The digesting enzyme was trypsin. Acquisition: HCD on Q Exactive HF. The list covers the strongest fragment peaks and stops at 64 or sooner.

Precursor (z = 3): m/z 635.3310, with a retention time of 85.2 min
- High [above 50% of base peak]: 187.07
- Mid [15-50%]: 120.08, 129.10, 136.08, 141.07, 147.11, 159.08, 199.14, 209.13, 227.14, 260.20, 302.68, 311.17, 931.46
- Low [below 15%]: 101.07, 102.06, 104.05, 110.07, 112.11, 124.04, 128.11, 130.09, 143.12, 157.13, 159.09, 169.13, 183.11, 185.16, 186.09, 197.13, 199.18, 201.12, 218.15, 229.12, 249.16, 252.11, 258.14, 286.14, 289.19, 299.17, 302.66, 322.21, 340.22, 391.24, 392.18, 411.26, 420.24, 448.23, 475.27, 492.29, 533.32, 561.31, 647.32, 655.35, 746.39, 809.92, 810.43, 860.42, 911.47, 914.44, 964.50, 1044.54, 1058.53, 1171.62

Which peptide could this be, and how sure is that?
* GEVPVNHLFQQYTMLK (99%)

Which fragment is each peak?
ion	m/z
imm Q	101.07
imm E	102.06
imm M	104.05
imm H	110.07
imm F	120.08
y1-H2O	129.10
y1-NH3	130.09
imm Y	136.08
y1	147.11
a2	159.08
internal VP-CO	169.13
b2	187.07
internal VP	197.13
internal EV-CO	201.12
internal EV	229.12
internal NH	252.11
a3	258.14
y2	260.20
b3	286.14
internal PVN	311.17
y3	391.24
internal PVNH	448.23
y4	492.29
internal PVNHL	561.31
y5	655.35
y13(2+)	809.92
y13(2+) 13C	810.43
y7	911.47
y8	1058.53
y9	1171.62

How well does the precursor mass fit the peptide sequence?
The calculated m/z is 635.3293, so the error is +2.6 ppm.

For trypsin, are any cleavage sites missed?
Missed sites: 0.

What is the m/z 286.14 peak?
The peak at m/z 286.14 belongs to b3, i.e. the first 3 residues (GEV), charge 1+.

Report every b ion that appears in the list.
b2 and b3.